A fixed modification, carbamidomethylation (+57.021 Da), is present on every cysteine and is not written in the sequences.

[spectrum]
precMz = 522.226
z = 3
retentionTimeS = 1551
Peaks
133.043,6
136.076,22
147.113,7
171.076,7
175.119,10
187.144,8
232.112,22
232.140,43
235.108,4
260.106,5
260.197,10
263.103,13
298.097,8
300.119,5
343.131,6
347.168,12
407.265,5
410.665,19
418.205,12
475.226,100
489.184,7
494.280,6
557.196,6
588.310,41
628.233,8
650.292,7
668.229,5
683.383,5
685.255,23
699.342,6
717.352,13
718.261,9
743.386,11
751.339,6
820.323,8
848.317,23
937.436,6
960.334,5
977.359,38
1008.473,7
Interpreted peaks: [(175.119, "y1"), (232.140, "y2"), (347.168, "y3"), (418.205, "y4"), (475.226, "y5"), (588.310, "y6"), (717.352, "y7"), (937.436, "y9"), (1008.473, "y10"), (260.106, "b2"), (557.196, "b4"), (628.233, "b5"), (685.255, "b6"), (343.131, "b6 2+"), (848.317, "b7"), (977.359, "b8"), (489.184, "b8 2+"), (699.342, "y7-H2O"), (133.043, "a1"), (232.112, "a2"), (820.323, "a7"), (298.097, "internal CH"), (136.076, "Y immonium")]
Putative peptide: CVCHAGYELGADGR [99%]
Chemical formula: C63H97N21O22S2
Calculated mass: 1563.6558 Da
Intensity explained: 76%
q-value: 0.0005
Taxon: Homo sapiens
Stretches of unproven order: C1-V2, C3-H4

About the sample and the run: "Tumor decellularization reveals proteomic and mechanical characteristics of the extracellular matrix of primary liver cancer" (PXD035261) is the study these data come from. Source organism: Homo sapiens. Protease used: trypsin. The mass spectrometer used was Orbitrap Fusion Lumos, with HCD as the fragmentation method.